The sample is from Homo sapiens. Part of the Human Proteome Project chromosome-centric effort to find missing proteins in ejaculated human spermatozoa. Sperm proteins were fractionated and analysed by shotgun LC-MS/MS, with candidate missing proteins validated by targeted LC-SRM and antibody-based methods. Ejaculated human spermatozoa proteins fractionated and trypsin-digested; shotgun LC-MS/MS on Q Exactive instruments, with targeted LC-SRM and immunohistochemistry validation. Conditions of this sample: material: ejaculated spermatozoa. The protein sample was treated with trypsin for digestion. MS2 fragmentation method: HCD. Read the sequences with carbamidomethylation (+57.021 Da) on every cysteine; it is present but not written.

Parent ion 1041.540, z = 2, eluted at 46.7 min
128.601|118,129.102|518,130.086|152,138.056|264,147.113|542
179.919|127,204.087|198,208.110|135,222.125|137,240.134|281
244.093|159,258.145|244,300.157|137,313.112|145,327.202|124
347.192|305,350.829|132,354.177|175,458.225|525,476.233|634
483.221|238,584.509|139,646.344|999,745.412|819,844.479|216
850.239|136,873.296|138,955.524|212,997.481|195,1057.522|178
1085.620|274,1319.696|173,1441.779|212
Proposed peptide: (-17.03)-QKNESADQLIQVVGIEAEK - 99%
Formula: C89H148N24O33
Calculated mass: 2081.0641 Da
Cleavages seen: 11 of 18
Protein: Dynein axonemal heavy chain 17 (DNAH17, Q9UFH2)
Residues: 3075-3093
Protein's organism: Homo sapiens
Precursor neutral mass: 2081.065 Da
Order not shown by the fragments: Q1-K2, S5-A6, D7-L9, I10-Q11, G14-I15, A17-E18
Ion assignments: 147.113 (y1+) | 347.192 (y3+) | 476.233 (y4+) | 646.344 (y6+) | 745.412 (y7+) | 844.479 (y8+) | 1085.620 (y10+) | 1441.779 (y13+) | 240.134 (b2+) | 354.177 (b3+) | 483.221 (b4+) | 129.102 (y1-H2O+) | 130.086 (y1-NH3+) | 258.145 (y2-H2O+) | 458.225 (y4-H2O+) | 222.125 (b2-H2O+) | 244.093 (int. NE) | 300.157 (int. GIE) | 327.202 (int. QVV)